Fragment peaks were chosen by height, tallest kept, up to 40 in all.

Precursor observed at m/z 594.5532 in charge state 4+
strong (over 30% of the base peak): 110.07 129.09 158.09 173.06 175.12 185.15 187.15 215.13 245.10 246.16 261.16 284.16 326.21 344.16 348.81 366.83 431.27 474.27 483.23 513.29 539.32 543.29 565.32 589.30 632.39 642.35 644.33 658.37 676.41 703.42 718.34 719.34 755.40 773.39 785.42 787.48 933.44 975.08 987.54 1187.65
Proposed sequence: ITVSKDETIIVDGAGSAEDVEAR - highly likely
PTMs: none | Formula: C99H167N27O40 | Calculated monoisotopic mass: 2374.1864 Da | Precursor error: -1.1 ppm | Share of listed intensity explained: 33% | Bond coverage: 8 of 22 | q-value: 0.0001 | From protein: Chaperonin GroEL 1 (groEL1, Q8NSS0) | Species: Corynebacterium glutamicum | Neutral mass: 2374.184 Da | Stretches of unproven order: I1-E7, T8-I9, I10-A14, G15-A17, V20-E21
Assignments: {"y1-NH3": 158.09, "y1": 175.12, "a2": 187.15, "y2": 246.16, "y4": 474.27, "y5": 589.30, "y6": 718.34, "b7-H2O": 755.40, "b7": 773.39, "b16-NH3++": 785.42, "y9": 933.44, "b9": 987.54}

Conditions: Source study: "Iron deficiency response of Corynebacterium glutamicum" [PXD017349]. Organism of origin: Corynebacterium glutamicum ATCC 13032. The sample: strain: ATCC 13032; genotype: wild type; material: cells; medium: glucose minimal medium; time: late exponential phase; treatment: regular iron; dose: 36 µM iron. Peptides were generated by digestion with trypsin. Source instrument: TripleTOF 6600.